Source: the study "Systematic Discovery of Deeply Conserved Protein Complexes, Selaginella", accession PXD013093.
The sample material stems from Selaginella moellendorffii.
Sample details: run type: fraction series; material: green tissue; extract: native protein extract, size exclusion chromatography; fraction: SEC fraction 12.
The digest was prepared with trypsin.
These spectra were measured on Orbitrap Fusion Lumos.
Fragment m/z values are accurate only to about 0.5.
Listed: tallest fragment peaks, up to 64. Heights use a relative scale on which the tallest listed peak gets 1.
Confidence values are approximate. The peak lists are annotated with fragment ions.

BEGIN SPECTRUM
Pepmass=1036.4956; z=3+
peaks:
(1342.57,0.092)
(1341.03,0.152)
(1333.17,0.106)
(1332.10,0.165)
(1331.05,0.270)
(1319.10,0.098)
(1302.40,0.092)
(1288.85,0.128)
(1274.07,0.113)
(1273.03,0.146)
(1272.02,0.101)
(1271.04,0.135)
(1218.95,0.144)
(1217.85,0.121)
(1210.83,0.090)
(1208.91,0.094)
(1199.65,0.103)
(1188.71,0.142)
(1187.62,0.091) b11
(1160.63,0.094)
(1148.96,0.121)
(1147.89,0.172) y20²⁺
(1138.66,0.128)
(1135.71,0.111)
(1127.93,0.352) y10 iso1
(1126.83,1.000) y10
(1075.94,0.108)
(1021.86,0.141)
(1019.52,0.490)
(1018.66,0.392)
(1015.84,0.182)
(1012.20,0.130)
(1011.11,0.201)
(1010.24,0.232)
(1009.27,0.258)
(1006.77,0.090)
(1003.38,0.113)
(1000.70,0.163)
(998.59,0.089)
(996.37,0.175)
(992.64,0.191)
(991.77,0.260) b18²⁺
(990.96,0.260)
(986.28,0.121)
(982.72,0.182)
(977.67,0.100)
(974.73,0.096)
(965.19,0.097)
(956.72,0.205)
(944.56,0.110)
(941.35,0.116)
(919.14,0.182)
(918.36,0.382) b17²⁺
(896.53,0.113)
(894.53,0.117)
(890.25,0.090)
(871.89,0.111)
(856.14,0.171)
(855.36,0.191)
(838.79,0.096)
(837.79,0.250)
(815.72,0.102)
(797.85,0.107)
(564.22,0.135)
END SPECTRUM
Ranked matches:
- LDATANDIEDETFDVQGFPTLYLYTGAK, probability 90%
Mods: none
Monoisotopic mass: 3106.4659 Da
Precursor mass error: -0.3 ppm
Intensity explained: 21%
Backbone bonds with an ion: 4 of 27
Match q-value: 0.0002
Taxon: Selaginella moellendorffii
Neutral mass: 3106.465 Da
Order not fixed by the main ion series: L1-I8, E9-E11, T12-G17, P19-K28